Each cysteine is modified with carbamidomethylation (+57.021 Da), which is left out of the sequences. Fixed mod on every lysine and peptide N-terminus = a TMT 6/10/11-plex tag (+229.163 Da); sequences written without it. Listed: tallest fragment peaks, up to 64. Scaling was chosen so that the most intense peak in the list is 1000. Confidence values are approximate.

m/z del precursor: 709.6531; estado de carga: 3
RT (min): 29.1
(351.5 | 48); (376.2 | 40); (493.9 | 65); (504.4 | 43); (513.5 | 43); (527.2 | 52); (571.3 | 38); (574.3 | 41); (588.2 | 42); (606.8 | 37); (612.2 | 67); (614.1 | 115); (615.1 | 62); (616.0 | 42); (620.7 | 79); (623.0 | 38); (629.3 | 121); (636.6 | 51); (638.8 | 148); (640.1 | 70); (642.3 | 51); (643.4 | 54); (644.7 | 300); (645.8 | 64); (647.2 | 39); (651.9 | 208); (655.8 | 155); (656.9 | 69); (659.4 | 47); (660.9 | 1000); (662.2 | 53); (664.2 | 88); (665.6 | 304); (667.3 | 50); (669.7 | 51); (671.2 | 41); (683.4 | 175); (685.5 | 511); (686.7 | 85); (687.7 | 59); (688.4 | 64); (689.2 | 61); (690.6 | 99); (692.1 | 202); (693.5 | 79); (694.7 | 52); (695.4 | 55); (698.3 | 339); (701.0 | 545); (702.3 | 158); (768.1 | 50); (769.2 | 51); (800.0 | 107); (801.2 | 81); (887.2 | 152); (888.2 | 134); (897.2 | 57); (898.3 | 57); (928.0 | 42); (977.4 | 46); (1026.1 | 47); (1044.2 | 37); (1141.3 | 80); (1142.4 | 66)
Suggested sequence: S[Phospho]IEEEEDVSVSSSHQR (prob. 95%)
Chemical formula: C80[13C]4H137N23[15N]O38P
Theoretical neutral mass: 2125.9368 Da
Share of listed intensity explained: 16%
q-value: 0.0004
Protein: Transport and Golgi organization protein 1 homolog (Mia3, Q8BI84)
Position in protein: 395-410
Protein's organism: Mus musculus
Precursor neutral mass: 2125.937 Da
Peak assignments: 527.2 y4; 614.1 y5; 664.2 b9++; 701.0 y6; 768.1 b4; 887.2 y8; 897.2 b5; 1026.1 b6; 1141.3 b7

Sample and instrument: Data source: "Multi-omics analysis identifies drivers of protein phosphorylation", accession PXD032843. Taxonomy: Mus musculus. Recorded for this sample: strain: Collaborative Cross strains (mixed in multiplex); material: liver; treatment: fasted 6 hours; extract: Fe-NTA phosphopeptide enrichment; multiplexed samples: male and female mice of 58 Collaborative Cross strains plus pooled reference. The proteins were cleaved with trypsin. Fragmentation type: CID. Fragment masses are of low resolution, good to about 0.5 m/z.